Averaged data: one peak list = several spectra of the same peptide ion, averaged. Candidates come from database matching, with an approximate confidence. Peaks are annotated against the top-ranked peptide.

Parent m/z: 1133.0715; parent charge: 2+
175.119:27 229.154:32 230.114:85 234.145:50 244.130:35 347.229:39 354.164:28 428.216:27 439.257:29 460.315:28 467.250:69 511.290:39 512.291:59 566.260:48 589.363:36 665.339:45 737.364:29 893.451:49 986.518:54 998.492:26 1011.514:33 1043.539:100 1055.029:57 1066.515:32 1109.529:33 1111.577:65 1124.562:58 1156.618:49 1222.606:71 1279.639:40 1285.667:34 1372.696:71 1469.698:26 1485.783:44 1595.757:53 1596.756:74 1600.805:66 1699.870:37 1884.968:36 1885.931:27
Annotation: [(1043.539, "y10"), (1222.606, "b11"), (1372.696, "y13"), (1600.805, "y15"), (1124.562, "precursor-NH3++"), (1055.029, "y20++"), (986.518, "y9"), (234.145, "y2"), (893.451, "b8"), (1156.618, "y11"), (566.260, "b5"), (665.339, "b6"), (1485.783, "y14"), (1279.639, "b12"), (347.229, "y3"), (1699.870, "y16"), (589.363, "y5"), (1884.968, "y18"), (244.130, "b2"), (1285.667, "y12"), (1011.514, "y19++"), (1109.529, "b10"), (737.364, "b14-NH3++"), (460.315, "y4")]
Hits:
  [Carbamyl]-ISHGQVDLSELGPNADELLSK 0.99
PTMs: carbamylation on the N-terminus
Calculated mass: 2264.1285 Da
Protein's organism: Escherichia coli
Residues the ladder does not order: G4-Q5, P13-D16, S20-K21

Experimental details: This sample is of Escherichia coli origin. Dissociation method: HCD.